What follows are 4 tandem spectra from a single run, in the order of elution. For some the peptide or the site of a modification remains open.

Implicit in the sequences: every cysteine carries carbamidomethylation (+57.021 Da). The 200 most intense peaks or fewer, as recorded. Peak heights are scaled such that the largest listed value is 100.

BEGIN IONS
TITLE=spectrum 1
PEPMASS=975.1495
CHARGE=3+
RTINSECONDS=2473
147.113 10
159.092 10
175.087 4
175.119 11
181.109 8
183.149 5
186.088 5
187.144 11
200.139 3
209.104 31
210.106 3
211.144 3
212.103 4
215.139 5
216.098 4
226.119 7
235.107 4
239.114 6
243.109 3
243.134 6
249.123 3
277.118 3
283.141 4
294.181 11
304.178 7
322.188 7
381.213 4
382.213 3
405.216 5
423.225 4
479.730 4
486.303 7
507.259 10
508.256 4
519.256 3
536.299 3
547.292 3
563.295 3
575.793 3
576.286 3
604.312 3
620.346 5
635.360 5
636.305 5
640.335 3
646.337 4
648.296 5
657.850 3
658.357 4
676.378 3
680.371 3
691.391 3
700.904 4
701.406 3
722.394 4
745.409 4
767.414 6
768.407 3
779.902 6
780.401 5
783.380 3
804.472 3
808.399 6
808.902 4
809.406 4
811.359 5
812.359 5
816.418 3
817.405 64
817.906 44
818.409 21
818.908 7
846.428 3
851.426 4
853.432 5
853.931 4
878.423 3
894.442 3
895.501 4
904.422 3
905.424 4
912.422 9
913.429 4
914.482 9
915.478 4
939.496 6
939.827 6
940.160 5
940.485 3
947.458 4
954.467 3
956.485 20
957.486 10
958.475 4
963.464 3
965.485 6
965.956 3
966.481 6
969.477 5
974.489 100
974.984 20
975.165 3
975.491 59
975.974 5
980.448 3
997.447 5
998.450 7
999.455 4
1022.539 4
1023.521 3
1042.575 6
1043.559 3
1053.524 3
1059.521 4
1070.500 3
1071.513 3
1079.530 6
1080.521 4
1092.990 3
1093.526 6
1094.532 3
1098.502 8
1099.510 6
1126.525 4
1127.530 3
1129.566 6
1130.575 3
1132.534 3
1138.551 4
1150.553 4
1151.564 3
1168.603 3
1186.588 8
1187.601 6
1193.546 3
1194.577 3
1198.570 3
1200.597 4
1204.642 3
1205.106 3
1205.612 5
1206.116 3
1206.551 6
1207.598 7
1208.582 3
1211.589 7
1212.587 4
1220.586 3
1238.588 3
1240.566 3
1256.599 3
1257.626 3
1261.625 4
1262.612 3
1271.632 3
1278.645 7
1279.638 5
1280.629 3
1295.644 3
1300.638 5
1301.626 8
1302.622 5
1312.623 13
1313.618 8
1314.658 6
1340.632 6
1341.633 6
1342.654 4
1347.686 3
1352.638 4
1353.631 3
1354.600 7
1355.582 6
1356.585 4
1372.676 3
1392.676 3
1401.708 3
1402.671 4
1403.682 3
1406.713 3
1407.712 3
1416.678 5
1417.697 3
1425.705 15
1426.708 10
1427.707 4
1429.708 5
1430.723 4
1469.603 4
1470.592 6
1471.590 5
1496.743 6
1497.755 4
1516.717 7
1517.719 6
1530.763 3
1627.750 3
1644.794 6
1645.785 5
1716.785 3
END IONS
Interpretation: KHTGPGILSMANAGANTN[+0.9840]GSQFFICTVK at M+1
Confidence: 85%
Mods: deamidation on N18
Theoretical neutral mass: 2921.4164 Da
Intensity explained: 13%
Stretches of unproven order: K1-I7, S9-M10, G14-A15, S20-Q21, C25-V27
Matched peaks: [(147.113, "y1"), (507.259, "y4"), (914.482, "y7"), (1186.588, "y10"), (1301.626, "y11"), (1278.645, "b13"), (1516.717, "y13"), (767.414, "y6"), (1129.566, "y9"), (1187.601, "y10 M+1"), (1517.719, "y13 M+1"), (1644.794, "y15"), (620.346, "y5"), (1279.638, "b13 M+1"), (1645.785, "y15 M+1"), (1302.622, "y11 M+1"), (1261.625, "b13-NH3"), (1022.539, "b10"), (1402.671, "y12"), (915.478, "y7 M+1"), (1130.575, "y9 M+1"), (691.391, "b7"), (1208.582, "b24++"), (604.312, "b12++"), (1403.682, "y12 M+1"), (547.292, "b11++"), (804.472, "b8"), (1407.712, "b15 M+1"), (1168.603, "y10-H2O"), (1406.713, "b15"), (1627.750, "y15-NH3")]

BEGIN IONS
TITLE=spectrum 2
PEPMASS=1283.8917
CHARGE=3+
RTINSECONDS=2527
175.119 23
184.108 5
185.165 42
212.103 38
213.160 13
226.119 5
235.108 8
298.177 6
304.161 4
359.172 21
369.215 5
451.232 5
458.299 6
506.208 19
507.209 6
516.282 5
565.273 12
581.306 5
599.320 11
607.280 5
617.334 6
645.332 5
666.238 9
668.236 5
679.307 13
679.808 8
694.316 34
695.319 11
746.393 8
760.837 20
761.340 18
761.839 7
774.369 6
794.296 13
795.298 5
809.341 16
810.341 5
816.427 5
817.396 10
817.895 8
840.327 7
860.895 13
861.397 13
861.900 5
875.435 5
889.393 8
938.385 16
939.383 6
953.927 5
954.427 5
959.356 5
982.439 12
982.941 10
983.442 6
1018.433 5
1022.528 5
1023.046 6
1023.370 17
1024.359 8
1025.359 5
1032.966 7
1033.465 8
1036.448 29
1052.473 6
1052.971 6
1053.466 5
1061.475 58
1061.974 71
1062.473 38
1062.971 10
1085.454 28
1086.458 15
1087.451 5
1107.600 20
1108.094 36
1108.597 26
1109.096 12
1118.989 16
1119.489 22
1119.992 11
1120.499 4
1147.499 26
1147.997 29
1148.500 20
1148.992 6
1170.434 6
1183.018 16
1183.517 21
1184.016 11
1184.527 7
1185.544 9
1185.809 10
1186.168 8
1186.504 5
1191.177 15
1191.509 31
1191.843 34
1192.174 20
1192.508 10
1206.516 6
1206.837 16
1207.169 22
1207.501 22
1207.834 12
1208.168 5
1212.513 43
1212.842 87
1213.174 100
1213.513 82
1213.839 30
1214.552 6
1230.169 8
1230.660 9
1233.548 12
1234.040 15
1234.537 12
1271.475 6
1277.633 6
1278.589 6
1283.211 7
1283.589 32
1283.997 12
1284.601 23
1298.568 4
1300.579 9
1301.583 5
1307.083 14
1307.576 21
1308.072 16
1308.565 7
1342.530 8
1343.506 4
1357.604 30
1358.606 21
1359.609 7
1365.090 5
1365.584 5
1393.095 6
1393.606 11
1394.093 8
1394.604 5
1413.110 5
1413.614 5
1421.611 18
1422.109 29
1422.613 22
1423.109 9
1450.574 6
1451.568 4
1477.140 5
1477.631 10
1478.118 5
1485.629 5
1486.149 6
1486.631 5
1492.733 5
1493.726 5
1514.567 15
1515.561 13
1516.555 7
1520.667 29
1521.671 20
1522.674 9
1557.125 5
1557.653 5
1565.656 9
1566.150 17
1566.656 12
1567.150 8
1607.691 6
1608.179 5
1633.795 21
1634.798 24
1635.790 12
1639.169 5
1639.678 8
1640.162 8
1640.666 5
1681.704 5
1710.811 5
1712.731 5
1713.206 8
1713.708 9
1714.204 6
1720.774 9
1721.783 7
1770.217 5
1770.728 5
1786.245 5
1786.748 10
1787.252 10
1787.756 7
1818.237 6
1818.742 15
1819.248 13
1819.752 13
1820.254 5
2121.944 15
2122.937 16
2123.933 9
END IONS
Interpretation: VIPNFM[+15.9949]CQGGDFTAGN[+0.9840]GTGGESIYGSKFEDENFER at M+2
Confidence: 90%
Mods: oxidation on M6 and deamidation on N16
Theoretical neutral mass: 3846.6414 Da
Intensity explained: 62%
Taxon: Arabidopsis thaliana
Stretches of unproven order: V1-I2, P3-F5, G10-D11, G20-E21, S22-I23
Matched peaks: [(1213.174, "y33+++ M+2"), (1212.842, "y33+++ M+1"), (1213.513, "y33+++ M+3"), (1061.974, "y19++ M+1"), (1061.475, "y19++"), (1212.513, "y33+++"), (185.165, "a2"), (1062.473, "y19++ M+2"), (212.103, "int(PN)"), (694.316, "y5"), (1357.604, "y11"), (1520.667, "y12"), (1147.997, "y21++ M+1"), (1422.109, "y27++ M+1"), (1085.454, "y8"), (1147.499, "y21++"), (175.119, "y1"), (1422.613, "y27++ M+2"), (1119.489, "y20++ M+1"), (1307.576, "y24++ M+1"), (1358.606, "y11 M+1"), (1183.517, "y22++ M+1"), (359.172, "int(PNF)"), (1148.500, "y21++ M+2"), (1521.671, "y12 M+1"), (760.837, "y12++"), (506.208, "int(PNFM[+15.9949])"), (1421.611, "y27++"), (761.340, "y12++ M+1"), (1566.150, "y29++ M+1"), (809.341, "y6"), (2122.937, "y19 M+1"), (1118.989, "y20++"), (938.385, "y7"), (1183.018, "y22++"), (1308.072, "y24++ M+2"), (1086.458, "y8 M+1"), (2121.944, "y19"), (1234.040, "y23++ M+1"), (1307.083, "y24++"), (213.160, "b2"), (861.397, "y14++ M+1"), (679.307, "y11++"), (860.895, "y14++"), (794.296, "int(PNFM[+15.9949]CQ)"), (1566.656, "y29++ M+2"), (565.273, "y4"), (1233.548, "y23++"), (1234.537, "y23++ M+2"), (982.439, "y17++"), (1119.992, "y20++ M+2"), (695.319, "y5 M+1"), (1184.016, "y22++ M+2"), (1393.606, "y26++ M+1"), (1062.971, "y19++ M+3"), (982.941, "y17++ M+1"), (1565.656, "y29++"), (2123.933, "y19 M+2"), (1423.109, "y27++ M+3"), (1300.579, "y10"), (666.238, "int(PNFM[+15.9949]C)"), (1522.674, "y12 M+2"), (1720.774, "y14"), (679.808, "y11++ M+1"), (1567.150, "y29++ M+3"), (1639.678, "y30++ M+1"), (1033.465, "y18++ M+1"), (1359.609, "y11 M+2"), (761.839, "y12++ M+2"), (1721.783, "y14 M+1"), (1032.966, "y18++"), (1184.527, "y22++ M+3"), (1308.565, "y24++ M+3"), (1052.971, "y19-H2O++ M+1"), (983.442, "y17++ M+2"), (1148.992, "y21++ M+3"), (1393.095, "y26++"), (1052.473, "y19-H2O++"), (939.383, "y7 M+1"), (507.209, "int(PNFM[+15.9949]) M+1"), (184.108, "int(PN-CO)"), (810.341, "y6 M+1"), (1301.583, "y10 M+1"), (226.119, "y3++"), (1053.466, "y19-H2O++ M+2"), (795.298, "int(PNFM[+15.9949]CQ) M+1"), (953.927, "y16++"), (1485.629, "y28++"), (954.427, "y16++ M+1"), (1639.169, "y30++"), (607.280, "y9++"), (451.232, "y3"), (861.900, "y14++ M+2"), (304.161, "y2"), (1298.568, "y24-NH3++"), (1120.499, "y20++ M+3")]

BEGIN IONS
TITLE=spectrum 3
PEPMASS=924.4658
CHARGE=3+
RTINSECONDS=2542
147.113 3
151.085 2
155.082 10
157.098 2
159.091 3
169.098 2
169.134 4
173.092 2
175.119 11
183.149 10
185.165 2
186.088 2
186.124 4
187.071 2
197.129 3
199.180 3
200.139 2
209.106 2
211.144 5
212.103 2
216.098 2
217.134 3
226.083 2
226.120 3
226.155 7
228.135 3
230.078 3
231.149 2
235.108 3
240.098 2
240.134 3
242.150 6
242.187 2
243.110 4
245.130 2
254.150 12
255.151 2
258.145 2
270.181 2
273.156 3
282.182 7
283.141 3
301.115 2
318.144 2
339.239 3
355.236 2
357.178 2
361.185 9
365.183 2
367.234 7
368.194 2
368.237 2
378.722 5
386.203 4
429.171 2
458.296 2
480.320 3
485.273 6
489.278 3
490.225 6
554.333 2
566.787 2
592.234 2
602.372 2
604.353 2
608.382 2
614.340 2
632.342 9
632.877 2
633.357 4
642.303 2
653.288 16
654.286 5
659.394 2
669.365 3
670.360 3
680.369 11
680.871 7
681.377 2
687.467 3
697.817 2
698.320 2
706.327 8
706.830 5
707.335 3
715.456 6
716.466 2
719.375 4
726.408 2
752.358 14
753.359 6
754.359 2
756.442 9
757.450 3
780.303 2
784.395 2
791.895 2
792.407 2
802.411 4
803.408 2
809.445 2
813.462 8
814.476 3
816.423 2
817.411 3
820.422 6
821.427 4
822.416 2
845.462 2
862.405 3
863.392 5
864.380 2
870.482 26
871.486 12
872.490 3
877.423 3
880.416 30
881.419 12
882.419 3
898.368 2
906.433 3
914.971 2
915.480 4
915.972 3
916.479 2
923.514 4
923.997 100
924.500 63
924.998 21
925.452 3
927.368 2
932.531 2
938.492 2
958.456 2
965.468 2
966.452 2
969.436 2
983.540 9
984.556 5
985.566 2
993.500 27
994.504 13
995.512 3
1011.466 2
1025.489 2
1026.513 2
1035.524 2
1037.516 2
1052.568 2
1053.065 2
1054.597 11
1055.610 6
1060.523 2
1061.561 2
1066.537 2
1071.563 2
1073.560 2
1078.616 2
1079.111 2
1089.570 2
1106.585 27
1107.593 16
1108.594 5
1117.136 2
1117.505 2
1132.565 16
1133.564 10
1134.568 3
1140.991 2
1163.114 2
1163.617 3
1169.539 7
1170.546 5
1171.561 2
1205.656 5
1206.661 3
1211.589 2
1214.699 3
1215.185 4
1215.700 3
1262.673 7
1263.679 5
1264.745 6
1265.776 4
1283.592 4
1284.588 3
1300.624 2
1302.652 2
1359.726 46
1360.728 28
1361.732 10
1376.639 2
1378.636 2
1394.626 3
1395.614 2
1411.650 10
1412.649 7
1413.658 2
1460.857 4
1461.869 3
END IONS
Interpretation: KEQVFSTYADNQPGVLIQVYEGER at M+1
Confidence: 99%
Mods: none
Theoretical neutral mass: 2769.3610 Da
Intensity explained: 50%
Stretches of unproven order: K1-E2, Y8-D10, G22-E23
Matched peaks: [(1359.726, "y12"), (880.416, "y7"), (1360.728, "y12 M+1"), (1106.585, "y9"), (993.500, "y8"), (1107.593, "y9 M+1"), (653.288, "y5"), (1132.565, "b20-NH3++"), (752.358, "y6"), (994.504, "y8 M+1"), (254.150, "int(PGV)"), (881.419, "y7 M+1"), (680.369, "y12++"), (175.119, "y1"), (155.082, "int(PG)"), (1411.650, "b12"), (1361.732, "y12 M+2"), (361.185, "y3"), (632.342, "b5"), (706.327, "b12++"), (680.871, "y12++ M+1"), (1169.539, "b10"), (367.234, "int(PGVL)"), (1262.673, "y11"), (1412.649, "b12 M+1"), (242.150, "int(IQ)"), (820.422, "b7"), (485.273, "b4"), (490.225, "y4"), (753.359, "y6 M+1"), (1170.546, "b10 M+1"), (706.830, "b12++ M+1"), (1108.594, "y9 M+2"), (654.286, "y5 M+1"), (1263.679, "y11 M+1"), (1205.656, "y10"), (863.392, "y7-NH3"), (1283.592, "b11"), (243.110, "int(NQ)"), (802.411, "b7-H2O"), (719.375, "b6"), (386.203, "b3"), (821.427, "b7 M+1"), (1206.661, "y10 M+1"), (228.135, "int(QV)"), (226.120, "int(QP)"), (995.512, "y8 M+2"), (235.108, "int(FS)"), (1394.626, "b12-NH3"), (480.320, "int(PGVLI)"), (882.419, "y7 M+2"), (230.078, "int(DN)"), (240.134, "b2-H2O"), (862.405, "y7-H2O"), (707.335, "b12++ M+2"), (1284.588, "b11 M+1"), (283.141, "int(QPG)"), (965.468, "b8-H2O"), (1413.658, "b12 M+2"), (200.139, "int(QV-CO)"), (270.181, "int(GVL)"), (697.817, "b12-NH3++"), (258.145, "b2"), (803.408, "b7-H2O M+1"), (681.377, "y12++ M+2"), (642.303, "b11++"), (754.359, "y6 M+2"), (157.098, "int(GV)"), (608.382, "int(PGVLIQ)"), (966.452, "b8-NH3"), (1089.570, "y9-NH3"), (187.071, "int(AD)"), (318.144, "y5-H2O++"), (792.407, "y14-H2O++"), (355.236, "int(LIQ)"), (255.151, "int(PGV) M+1"), (368.237, "int(PGVL) M+1"), (698.320, "b12-NH3++ M+1"), (301.115, "int(ADN)"), (368.194, "b3-H2O"), (429.171, "int(ADNQ)"), (357.178, "int(EQV)"), (1026.513, "y18++")]

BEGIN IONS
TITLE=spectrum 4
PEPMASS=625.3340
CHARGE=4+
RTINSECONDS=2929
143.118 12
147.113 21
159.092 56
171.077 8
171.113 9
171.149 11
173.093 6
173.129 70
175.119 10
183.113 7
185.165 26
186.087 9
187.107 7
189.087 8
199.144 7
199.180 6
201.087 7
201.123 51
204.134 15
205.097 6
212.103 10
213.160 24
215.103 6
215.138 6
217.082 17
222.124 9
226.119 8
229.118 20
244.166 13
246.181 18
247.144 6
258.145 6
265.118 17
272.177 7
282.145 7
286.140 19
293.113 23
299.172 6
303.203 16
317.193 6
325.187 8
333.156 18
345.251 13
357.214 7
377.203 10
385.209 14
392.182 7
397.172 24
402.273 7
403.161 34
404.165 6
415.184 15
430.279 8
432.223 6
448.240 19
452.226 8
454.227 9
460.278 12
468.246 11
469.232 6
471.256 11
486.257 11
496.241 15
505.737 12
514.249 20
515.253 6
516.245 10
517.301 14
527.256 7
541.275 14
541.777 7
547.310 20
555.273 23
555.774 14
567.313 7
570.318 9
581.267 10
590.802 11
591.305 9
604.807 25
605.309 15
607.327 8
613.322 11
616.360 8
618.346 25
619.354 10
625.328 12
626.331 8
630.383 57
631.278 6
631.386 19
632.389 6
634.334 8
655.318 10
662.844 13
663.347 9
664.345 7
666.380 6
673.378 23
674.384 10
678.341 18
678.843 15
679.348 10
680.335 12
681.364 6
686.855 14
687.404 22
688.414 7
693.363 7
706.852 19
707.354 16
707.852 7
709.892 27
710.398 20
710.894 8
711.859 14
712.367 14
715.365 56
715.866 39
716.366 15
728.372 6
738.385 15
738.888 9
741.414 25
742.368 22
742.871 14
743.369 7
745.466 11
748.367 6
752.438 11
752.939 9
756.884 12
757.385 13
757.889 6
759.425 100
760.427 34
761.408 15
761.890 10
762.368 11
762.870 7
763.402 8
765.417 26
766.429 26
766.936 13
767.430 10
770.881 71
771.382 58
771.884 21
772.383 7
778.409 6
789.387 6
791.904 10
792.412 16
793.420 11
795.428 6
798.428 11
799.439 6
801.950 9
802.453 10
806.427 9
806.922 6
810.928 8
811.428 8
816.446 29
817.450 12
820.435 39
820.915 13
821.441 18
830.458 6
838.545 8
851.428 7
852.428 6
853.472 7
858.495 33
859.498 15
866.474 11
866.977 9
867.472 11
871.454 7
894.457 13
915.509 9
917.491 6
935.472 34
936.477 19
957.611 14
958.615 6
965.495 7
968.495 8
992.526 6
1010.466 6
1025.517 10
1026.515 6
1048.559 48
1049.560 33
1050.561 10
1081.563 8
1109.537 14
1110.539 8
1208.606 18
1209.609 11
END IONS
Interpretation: no reliable match

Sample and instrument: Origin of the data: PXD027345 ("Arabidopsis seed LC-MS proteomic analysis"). Biological source: Arabidopsis thaliana. Sample conditions: strain: Columbia-0; material: germinating seeds; genotype: wild type; extract: total protein, chloroform/methanol precipitation, tryptic digest. The proteins were cleaved with trypsin. The instrument was Q Exactive HF, and the fragmentation method was HCD.